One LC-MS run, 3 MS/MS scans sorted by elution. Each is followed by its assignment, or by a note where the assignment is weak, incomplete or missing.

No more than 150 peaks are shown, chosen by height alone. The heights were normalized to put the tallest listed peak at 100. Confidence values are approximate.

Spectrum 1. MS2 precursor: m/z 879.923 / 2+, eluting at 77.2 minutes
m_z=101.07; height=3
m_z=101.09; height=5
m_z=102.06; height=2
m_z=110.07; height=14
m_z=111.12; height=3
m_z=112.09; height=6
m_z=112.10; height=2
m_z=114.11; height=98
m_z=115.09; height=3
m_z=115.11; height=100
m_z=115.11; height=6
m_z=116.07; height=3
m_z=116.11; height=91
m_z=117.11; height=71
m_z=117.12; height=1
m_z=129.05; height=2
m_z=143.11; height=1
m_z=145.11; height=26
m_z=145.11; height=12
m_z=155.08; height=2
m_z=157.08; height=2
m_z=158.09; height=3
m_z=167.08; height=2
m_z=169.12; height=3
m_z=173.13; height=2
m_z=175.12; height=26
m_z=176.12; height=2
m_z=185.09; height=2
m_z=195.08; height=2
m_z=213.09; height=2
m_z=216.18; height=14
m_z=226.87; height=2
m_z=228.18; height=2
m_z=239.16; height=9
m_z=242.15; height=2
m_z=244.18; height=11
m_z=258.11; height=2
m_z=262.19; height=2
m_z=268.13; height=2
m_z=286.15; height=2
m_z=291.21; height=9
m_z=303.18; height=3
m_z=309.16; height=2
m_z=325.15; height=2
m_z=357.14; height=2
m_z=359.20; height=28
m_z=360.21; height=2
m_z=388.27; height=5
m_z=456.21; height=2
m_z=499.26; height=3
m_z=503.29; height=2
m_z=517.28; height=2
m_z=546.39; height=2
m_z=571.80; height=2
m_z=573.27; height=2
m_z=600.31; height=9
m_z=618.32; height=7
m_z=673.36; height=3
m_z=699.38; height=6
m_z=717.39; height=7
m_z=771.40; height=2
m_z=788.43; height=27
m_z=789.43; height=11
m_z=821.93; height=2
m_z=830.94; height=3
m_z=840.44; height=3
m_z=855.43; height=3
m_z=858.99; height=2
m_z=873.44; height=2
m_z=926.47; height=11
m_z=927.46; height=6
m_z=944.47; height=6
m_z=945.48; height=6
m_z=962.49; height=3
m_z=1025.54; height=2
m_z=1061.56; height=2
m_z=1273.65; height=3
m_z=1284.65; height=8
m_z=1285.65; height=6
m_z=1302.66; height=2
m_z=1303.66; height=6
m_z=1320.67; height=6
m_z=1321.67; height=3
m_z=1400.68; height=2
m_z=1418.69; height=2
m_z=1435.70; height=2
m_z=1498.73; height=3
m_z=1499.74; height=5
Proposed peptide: [+144.1021]-SEVGSLALQS[+79.9663]VSDSR, very low; alternatively [+144.1021]-SEVGSLALQSVSDS[+79.9663]R, very low; alternatively [+144.1021]-SEVGSLALQSVS[+79.9663]DSR, very low
The peaks do not settle the modification site.
Explained peaks under the best match: 175.12 y1+; 517.28 b4+; 717.39 b6+; 788.43 b7+; 158.09 y1-NH3+; 873.44 y8-H3PO4+; 944.47 y9-H3PO4+; 499.26 b4-H2O+; 699.38 b6-H2O+; 830.94 p-H3PO4++; 101.07 immonium Q; 102.06 immonium E; 112.09 immonium R-NH3; 145.11 tag ion; 114.11 reporter ion; 115.11 reporter ion; 115.11 reporter ion; 116.11 reporter ion; 117.11 reporter ion; 117.12 reporter ion; 176.12 y1+ iso1; 789.43 b7+ iso1; 945.48 y9-H3PO4+ iso1

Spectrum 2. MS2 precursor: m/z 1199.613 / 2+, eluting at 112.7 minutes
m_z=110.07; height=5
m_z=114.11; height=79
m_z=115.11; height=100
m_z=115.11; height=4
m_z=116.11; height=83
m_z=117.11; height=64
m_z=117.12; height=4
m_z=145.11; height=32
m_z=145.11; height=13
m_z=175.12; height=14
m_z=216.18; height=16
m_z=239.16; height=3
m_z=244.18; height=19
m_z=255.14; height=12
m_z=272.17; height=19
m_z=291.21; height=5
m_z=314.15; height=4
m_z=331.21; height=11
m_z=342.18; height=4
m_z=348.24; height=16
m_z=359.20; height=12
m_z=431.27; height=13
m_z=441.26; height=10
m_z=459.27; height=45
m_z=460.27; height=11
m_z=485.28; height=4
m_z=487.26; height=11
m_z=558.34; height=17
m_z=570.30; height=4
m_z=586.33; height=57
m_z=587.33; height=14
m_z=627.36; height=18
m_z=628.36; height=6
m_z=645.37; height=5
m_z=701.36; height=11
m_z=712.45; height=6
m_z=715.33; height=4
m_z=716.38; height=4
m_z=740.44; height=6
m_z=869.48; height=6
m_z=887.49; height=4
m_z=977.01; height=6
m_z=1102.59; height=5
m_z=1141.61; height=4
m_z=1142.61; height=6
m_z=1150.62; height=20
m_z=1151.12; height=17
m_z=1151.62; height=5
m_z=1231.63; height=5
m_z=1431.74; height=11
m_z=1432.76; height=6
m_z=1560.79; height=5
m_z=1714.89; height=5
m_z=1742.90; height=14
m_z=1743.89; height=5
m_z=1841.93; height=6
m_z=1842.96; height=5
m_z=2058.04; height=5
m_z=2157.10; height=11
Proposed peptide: [+144.1021]-VSQVSLES[+79.9663]LEK[+144.1021]ENVQSPR isolated at M+1, fairly high
Explained peaks: 175.12 y1+; 272.17 y2+; 359.20 y3+; 487.26 y4+; 586.33 y5+; 244.18 b1+; 331.21 b2+; 459.27 b3+; 558.34 b4+; 645.37 b5+; 887.49 b7+; 255.14 y2-NH3+; 342.18 y3-NH3+; 441.26 b3-H2O+; 627.36 b5-H2O+; 740.44 b6-H2O+; 869.48 b7-H2O+; 216.18 a1+; 431.27 a3+; 145.11 tag ion; 114.11 reporter ion; 115.11 reporter ion; 115.11 reporter ion; 116.11 reporter ion; 117.11 reporter ion; 117.12 reporter ion; 460.27 b3+ iso1; 587.33 y5+ iso1; 628.36 b5-H2O+ iso1

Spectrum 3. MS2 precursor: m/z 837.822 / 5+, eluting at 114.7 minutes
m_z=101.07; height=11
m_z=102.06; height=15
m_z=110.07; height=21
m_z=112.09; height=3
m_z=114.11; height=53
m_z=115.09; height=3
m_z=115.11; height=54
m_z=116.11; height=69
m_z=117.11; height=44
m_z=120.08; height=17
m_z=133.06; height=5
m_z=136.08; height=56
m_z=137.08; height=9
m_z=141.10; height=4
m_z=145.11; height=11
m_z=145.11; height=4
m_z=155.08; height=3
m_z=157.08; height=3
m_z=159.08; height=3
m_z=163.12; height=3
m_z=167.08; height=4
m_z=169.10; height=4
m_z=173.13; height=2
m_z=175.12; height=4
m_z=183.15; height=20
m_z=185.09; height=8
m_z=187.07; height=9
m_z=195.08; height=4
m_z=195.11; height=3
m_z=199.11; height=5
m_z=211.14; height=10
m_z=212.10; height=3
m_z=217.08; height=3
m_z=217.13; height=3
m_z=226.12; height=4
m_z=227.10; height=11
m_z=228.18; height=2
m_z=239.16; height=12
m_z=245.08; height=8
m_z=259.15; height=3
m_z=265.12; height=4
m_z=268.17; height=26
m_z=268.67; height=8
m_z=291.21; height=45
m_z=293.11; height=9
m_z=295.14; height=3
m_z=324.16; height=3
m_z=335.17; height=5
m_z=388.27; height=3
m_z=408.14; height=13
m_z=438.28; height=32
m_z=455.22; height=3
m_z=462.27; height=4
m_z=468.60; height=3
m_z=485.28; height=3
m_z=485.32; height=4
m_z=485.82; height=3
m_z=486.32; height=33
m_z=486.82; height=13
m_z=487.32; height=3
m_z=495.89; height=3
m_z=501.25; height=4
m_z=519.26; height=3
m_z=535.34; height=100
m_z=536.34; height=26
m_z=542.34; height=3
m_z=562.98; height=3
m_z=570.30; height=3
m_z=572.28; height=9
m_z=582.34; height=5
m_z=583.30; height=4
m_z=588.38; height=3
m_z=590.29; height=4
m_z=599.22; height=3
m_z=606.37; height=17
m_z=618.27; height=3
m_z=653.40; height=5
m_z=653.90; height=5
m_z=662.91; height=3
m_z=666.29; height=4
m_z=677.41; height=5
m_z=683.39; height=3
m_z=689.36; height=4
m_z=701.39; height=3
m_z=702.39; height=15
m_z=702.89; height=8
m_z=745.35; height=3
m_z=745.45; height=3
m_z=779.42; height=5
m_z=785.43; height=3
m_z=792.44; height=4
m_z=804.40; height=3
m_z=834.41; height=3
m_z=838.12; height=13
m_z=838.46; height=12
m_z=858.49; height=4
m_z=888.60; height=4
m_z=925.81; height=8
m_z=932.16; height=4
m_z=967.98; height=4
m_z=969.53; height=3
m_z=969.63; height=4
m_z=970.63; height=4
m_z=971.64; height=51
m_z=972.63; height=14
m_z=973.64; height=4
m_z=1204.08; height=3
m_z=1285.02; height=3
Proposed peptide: no reliable match

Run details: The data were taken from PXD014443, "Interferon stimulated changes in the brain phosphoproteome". The sample is from Mus musculus. Sample conditions: material: primary astrocytes; extract: singly phosphorylated peptides; fraction: 2. The digesting enzyme was trypsin. Instrument | Q Exactive.